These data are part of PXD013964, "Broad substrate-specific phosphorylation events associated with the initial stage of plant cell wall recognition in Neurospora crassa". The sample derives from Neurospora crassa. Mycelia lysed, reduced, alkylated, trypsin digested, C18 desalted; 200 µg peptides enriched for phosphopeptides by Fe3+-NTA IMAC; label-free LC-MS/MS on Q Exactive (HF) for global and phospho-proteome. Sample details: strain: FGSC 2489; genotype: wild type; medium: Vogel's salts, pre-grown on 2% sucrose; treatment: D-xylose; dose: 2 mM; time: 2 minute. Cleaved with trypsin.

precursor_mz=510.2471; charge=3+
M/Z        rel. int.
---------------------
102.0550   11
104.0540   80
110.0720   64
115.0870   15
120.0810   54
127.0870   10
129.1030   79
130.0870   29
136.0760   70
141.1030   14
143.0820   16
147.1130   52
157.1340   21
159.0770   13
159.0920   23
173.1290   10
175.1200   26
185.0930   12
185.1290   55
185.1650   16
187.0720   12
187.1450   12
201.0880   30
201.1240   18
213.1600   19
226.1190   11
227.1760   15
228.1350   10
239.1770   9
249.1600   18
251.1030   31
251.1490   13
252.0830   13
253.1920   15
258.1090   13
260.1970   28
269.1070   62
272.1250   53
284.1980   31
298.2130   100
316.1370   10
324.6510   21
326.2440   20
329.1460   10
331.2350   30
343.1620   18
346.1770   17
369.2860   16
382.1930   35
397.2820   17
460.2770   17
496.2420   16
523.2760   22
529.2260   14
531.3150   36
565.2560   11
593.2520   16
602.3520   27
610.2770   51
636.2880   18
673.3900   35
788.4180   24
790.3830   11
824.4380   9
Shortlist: {"MHLNNMDAAAEALK": "near certain"}
Chemical formula: C63H105N19O21S2
Calculated mass: 1527.7174 Da
Precursor error: +1.4 ppm
Matched intensity: 46%
Cleavages seen: 11 of 13
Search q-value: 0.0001
Source protein: cysteine--tRNA ligase (NCU05642, Q7S618)
Organism: Neurospora crassa
Fragment assignments: 147.1130 is y1, 260.1970 is y2, 331.2350 is y3, 460.2770 is y4, 531.3150 is y5, 602.3520 is y6, 673.3900 is y7, 788.4180 is y8, 269.1070 is b2, 382.1930 is b3, 610.2770 is b5, 129.1030 is y1-H2O, 130.0870 is y1-NH3, 593.2520 is b5-NH3, 258.1090 is int(DAA), 272.1250 is int(AAE), 329.1460 is int(DAAA), 343.1620 is int(AAAE), 102.0550 is immonium E, 104.0540 is immonium M, 110.0720 is immonium H